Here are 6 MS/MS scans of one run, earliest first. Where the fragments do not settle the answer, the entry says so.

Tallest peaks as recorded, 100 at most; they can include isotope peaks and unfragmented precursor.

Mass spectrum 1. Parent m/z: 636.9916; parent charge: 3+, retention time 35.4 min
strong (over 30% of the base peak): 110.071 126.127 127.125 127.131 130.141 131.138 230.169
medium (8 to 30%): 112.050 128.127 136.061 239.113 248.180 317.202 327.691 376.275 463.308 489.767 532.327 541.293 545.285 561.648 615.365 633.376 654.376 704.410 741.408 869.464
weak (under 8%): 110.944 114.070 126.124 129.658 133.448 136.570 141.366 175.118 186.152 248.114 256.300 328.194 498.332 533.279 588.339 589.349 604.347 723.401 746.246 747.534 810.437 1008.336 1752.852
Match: [+229.1629]-SHSLSQHTATS[+79.9663]SK[+229.1629] - 90%
Modified residues: a TMT 6/10/11-plex tag on the N-terminus, phosphorylation on S11 and a TMT 6/10/11-plex tag on K13 | Elemental formula: C71[13C]8H132N21[15N]2O29P | Protein match: Nuclear pore complex protein Nup153 (NUP153, P49790) | Taxon: Homo sapiens
Annotation:
m/z 110.07: imm(H)
m/z 126.12: reporter
m/z 126.13: reporter
m/z 127.13: reporter
m/z 127.13: reporter
m/z 128.13: reporter
m/z 130.14: reporter
m/z 131.14: reporter
m/z 230.17: cleaved tag
m/z 239.11: HT internal
m/z 317.20: b1
m/z 327.69: b4^2
m/z 328.19: b4^2+i
m/z 376.28: y1
m/z 463.31: y2
m/z 532.33: y3-H3PO4
m/z 541.29: b3
m/z 545.29: b8-H2O^2
m/z 633.38: y4-H3PO4
m/z 654.38: b4
m/z 704.41: y5-H3PO4
m/z 723.40: b5-H2O
m/z 741.41: b5
m/z 869.46: b6

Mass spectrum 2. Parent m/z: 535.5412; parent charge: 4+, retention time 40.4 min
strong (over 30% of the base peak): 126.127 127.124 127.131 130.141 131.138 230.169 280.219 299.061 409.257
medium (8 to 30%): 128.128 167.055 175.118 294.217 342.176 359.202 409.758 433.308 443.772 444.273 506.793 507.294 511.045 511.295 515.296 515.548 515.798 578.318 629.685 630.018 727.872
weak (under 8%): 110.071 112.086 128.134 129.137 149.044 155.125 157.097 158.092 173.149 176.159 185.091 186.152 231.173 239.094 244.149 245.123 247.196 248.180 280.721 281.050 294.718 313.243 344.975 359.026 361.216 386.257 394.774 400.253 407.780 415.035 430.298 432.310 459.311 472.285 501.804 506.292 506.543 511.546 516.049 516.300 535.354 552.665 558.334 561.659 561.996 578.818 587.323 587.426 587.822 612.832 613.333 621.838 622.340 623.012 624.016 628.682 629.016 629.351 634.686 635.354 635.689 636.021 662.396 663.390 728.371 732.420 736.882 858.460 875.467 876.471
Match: [+229.1629]-K[+229.1629]PSDGS[+79.9663]PDTK[+229.1629]PSR - 99%
Modified residues: a TMT 6/10/11-plex tag on the N-terminus, a TMT 6/10/11-plex tag on K1, phosphorylation on S6 and a TMT 6/10/11-plex tag on K10 | Elemental formula: C80[13C]12H155N21[15N]3O31P | Protein match: Proline-rich protein PRCC (PRCC, Q92733) | Taxon: Homo sapiens
Annotation:
m/z 112.09: imm(R-NH3)
m/z 126.13: reporter
m/z 127.12: reporter
m/z 127.13: reporter
m/z 128.13: reporter
m/z 128.13: reporter
m/z 129.14: reporter
m/z 130.14: reporter
m/z 131.14: reporter
m/z 158.09: y1-NH3
m/z 175.12: y1
m/z 230.17: cleaved tag
m/z 231.17: cleaved tag+i
m/z 245.12: y2-NH3
m/z 294.22: b1^2
m/z 294.72: b1^2+i
m/z 342.18: y3-NH3
m/z 359.20: y3
m/z 386.26: b3^2
m/z 400.25: y5-H2O^2
m/z 409.26: y5^2
m/z 409.76: y5^2+i
m/z 443.77: b4^2
m/z 444.27: b4^2+i
m/z 472.29: b5^2
m/z 506.29: y7-H2O^2
m/z 506.79: b6-H3PO4^2
m/z 507.29: b6-H3PO4^2+i
m/z 511.05: p-H3PO4^4
m/z 511.30: p-H3PO4^4+i
m/z 511.55: p-H3PO4^4+2i
m/z 515.30: y7^2
m/z 578.32: y9-H3PO4^2
m/z 578.82: y9-H3PO4^2+i
m/z 587.43: b1
m/z 612.83: b8-H3PO4^2
m/z 613.33: b8-H3PO4^2+i
m/z 727.87: y12-H3PO4^2
m/z 728.37: y12-H3PO4^2+i

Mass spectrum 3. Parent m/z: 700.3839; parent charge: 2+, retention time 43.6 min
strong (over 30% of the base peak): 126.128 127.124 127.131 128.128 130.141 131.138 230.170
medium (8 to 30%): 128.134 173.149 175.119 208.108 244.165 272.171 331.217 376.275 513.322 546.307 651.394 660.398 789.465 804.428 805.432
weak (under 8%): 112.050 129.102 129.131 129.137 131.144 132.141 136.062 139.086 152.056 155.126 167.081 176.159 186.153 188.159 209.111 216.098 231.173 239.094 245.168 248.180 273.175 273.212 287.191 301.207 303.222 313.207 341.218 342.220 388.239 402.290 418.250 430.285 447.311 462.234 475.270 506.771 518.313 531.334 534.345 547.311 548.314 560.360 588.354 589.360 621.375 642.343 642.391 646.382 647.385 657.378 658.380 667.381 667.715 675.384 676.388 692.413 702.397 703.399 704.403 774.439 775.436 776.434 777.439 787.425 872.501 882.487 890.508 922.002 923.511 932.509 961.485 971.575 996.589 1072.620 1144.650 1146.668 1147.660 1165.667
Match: [+229.1629]-TVT[+79.9663]PASSAK[+229.1629] - 99%
Modified residues: a TMT 6/10/11-plex tag on the N-terminus, phosphorylation on T3 and a TMT 6/10/11-plex tag on K9 | Elemental formula: C52[13C]8H105N12[15N]2O21P | Protein match: Dihydropyrimidinase-related protein 2 (DPYSL2, Q16555) | Taxon: Homo sapiens
Annotation:
m/z 126.13: reporter
m/z 127.12: reporter
m/z 127.13: reporter
m/z 128.13: reporter
m/z 128.13: reporter
m/z 129.13: reporter
m/z 129.14: reporter
m/z 130.14: reporter
m/z 131.14: reporter
m/z 131.14: reporter
m/z 132.14: reporter+i
m/z 230.17: cleaved tag
m/z 231.17: cleaved tag+i
m/z 303.22: a1
m/z 331.22: b1
m/z 376.28: y1
m/z 402.29: a2
m/z 430.29: b2
m/z 447.31: y2
m/z 513.32: b3-H3PO4
m/z 534.35: y3
m/z 621.38: y4
m/z 651.39: p-H3PO4^2
m/z 675.38: y5-NH3
m/z 676.39: y5-NH3+i
m/z 692.41: y5
m/z 789.47: y6
m/z 872.50: y7-H3PO4
m/z 971.58: y8-H3PO4

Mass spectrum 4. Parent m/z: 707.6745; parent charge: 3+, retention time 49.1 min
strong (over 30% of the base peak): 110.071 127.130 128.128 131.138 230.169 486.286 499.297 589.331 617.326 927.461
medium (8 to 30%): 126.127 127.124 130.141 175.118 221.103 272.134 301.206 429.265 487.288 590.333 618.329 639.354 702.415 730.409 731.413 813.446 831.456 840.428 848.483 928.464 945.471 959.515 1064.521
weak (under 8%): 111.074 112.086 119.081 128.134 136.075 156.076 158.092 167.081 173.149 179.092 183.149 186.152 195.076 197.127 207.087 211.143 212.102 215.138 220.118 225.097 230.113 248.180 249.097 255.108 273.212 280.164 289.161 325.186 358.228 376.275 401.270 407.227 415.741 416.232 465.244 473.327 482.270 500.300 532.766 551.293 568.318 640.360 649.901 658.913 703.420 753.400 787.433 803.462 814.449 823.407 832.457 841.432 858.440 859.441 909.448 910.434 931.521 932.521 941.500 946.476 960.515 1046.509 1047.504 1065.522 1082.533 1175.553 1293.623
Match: [+229.1629]-AGAGMITQHSSNAS[+79.9663]PINR - 98%
Modified residues: a TMT 6/10/11-plex tag on the N-terminus and phosphorylation on S14 | Elemental formula: C81[13C]4H143N27[15N]O31PS | Protein match: SAFB-like transcription modulator (SLTM, Q9NWH9) | Taxon: Homo sapiens
Annotation:
m/z 110.07: imm(H)
m/z 111.07: imm(H)+i
m/z 112.09: imm(R-NH3)
m/z 126.13: reporter
m/z 127.12: reporter
m/z 127.13: reporter
m/z 128.13: reporter
m/z 128.13: reporter
m/z 130.14: reporter
m/z 131.14: reporter
m/z 158.09: y1-NH3
m/z 175.12: y1
m/z 183.15: PI-CO internal
m/z 197.13: IT-H2O internal
m/z 207.09: HS-H2O internal
m/z 211.14: PI internal
m/z 212.10: TQ-H2O internal
m/z 215.14: IT internal
m/z 225.10: HS internal
m/z 230.11: TQ internal
m/z 230.17: cleaved tag
m/z 272.13: y2-NH3
m/z 273.21: a1
m/z 289.16: y2
m/z 301.21: b1
m/z 325.19: PIN internal
m/z 358.23: b2
m/z 401.27: a3
m/z 429.27: b3
m/z 482.27: y4-NH3
m/z 486.29: b4
m/z 487.29: b4+i
m/z 499.30: y4
m/z 500.30: y4+i
m/z 532.77: y10-H3PO4^2
m/z 568.32: y5-H3PO4
m/z 589.33: a5
m/z 590.33: a5+i
m/z 617.33: b5
m/z 618.33: b5+i
m/z 639.35: y6-H3PO4
m/z 640.36: y6-H3PO4+i
m/z 702.42: a6
m/z 703.42: a6+i
m/z 730.41: b6
m/z 731.41: b6+i
m/z 753.40: y7-H3PO4
m/z 803.46: a7
m/z 813.45: b7-H2O
m/z 814.45: b7-H2O+i
m/z 831.46: b7
m/z 832.46: b7+i
m/z 840.43: y8-H3PO4
m/z 841.43: y8-H3PO4+i
m/z 927.46: y9-H3PO4
m/z 928.46: y9-H3PO4+i
m/z 931.52: a8
m/z 932.52: a8+i
m/z 941.50: b8-H2O
m/z 959.52: b8
m/z 960.52: b8+i
m/z 1064.52: y10-H3PO4
m/z 1065.52: y10-H3PO4+i
m/z 1293.62: y12-H3PO4

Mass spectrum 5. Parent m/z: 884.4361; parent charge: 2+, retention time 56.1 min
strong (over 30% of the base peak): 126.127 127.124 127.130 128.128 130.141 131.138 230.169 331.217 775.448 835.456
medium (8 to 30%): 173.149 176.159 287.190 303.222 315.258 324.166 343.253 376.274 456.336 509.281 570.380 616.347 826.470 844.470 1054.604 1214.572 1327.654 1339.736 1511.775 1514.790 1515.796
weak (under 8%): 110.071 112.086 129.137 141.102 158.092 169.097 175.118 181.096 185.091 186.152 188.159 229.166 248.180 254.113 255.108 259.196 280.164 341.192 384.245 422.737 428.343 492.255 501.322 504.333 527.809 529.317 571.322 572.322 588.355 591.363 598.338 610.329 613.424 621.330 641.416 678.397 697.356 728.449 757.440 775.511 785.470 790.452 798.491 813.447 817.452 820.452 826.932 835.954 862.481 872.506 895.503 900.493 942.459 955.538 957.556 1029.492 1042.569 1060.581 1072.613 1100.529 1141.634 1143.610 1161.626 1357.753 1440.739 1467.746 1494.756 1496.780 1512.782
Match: [+229.1629]-HSTPSSS[+79.9663]PSSQK[+229.1629] - 40%; else [+229.1629]-HST[+79.9663]PSSSPSSQK[+229.1629] - 25%; else [+229.1629]-HS[+79.9663]TPSSSPSSQK[+229.1629] - 10%; else [+229.1629]-HSTPSS[+79.9663]SPSSQK[+229.1629] - 10%
Protein match: Meiosis initiator protein (MEIOSIN, C9JSJ3) | Taxon: Homo sapiens
Annotation (first sequence):
m/z 110.07: imm(H)
m/z 126.13: reporter
m/z 127.12: reporter
m/z 127.13: reporter
m/z 128.13: reporter
m/z 129.14: reporter
m/z 130.14: reporter
m/z 131.14: reporter
m/z 230.17: cleaved tag
m/z 376.27: y1
m/z 422.74: y6-H3PO4^2
m/z 504.33: y2
m/z 591.36: y3
m/z 678.40: y4
m/z 757.44: y5-H2O
m/z 775.45: y5
m/z 835.46: p-H3PO4^2
m/z 835.95: p-H3PO4^2+i
m/z 844.47: y6-H3PO4
m/z 942.46: y6
m/z 1029.49: y7

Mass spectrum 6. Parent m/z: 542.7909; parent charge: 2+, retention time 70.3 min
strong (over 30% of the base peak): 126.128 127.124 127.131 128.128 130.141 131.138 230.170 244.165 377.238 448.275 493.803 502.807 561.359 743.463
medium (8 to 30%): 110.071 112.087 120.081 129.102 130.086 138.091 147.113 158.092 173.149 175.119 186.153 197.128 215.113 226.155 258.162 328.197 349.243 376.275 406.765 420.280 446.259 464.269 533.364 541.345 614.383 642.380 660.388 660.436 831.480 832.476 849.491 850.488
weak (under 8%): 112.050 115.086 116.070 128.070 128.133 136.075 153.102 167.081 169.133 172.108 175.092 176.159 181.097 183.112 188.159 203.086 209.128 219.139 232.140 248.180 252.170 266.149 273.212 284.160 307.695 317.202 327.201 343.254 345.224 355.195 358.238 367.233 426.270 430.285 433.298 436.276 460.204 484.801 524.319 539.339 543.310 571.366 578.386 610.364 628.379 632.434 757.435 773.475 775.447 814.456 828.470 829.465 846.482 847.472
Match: [+229.1629]-FS[+79.9663]PVLGR - 99%
Modified residues: a TMT 6/10/11-plex tag on the N-terminus and phosphorylation on S2 | Elemental formula: C44[13C]4H79N11[15N]O14P | Protein match: Aladin (AAAS, Q9NRG9) | Taxon: Homo sapiens
Annotation:
m/z 112.09: imm(R-NH3)
m/z 120.08: imm(F)
m/z 126.13: reporter
m/z 127.12: reporter
m/z 127.13: reporter
m/z 128.13: reporter
m/z 128.13: reporter
m/z 130.14: reporter
m/z 131.14: reporter
m/z 158.09: y1-NH3
m/z 175.12: y1
m/z 215.11: y2-NH3
m/z 230.17: cleaved tag
m/z 232.14: y2
m/z 328.20: y3-NH3
m/z 345.22: y3
m/z 349.24: a1
m/z 367.23: PVLG internal
m/z 377.24: b1
m/z 446.26: b2-H3PO4
m/z 493.80: p-H3PO4^2
m/z 524.32: y5-NH3
m/z 610.36: y6-H3PO4
m/z 642.38: b4-H3PO4

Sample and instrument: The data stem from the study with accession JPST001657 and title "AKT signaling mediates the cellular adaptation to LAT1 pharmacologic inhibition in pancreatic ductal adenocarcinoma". Source organism: Homo sapiens. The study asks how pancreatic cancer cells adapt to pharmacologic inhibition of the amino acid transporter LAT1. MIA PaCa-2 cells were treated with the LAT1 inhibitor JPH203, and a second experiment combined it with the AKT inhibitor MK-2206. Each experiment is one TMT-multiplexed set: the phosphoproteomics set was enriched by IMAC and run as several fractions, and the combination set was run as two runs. The proteins underwent trypsin digestion. The spectra were recorded on Q Exactive.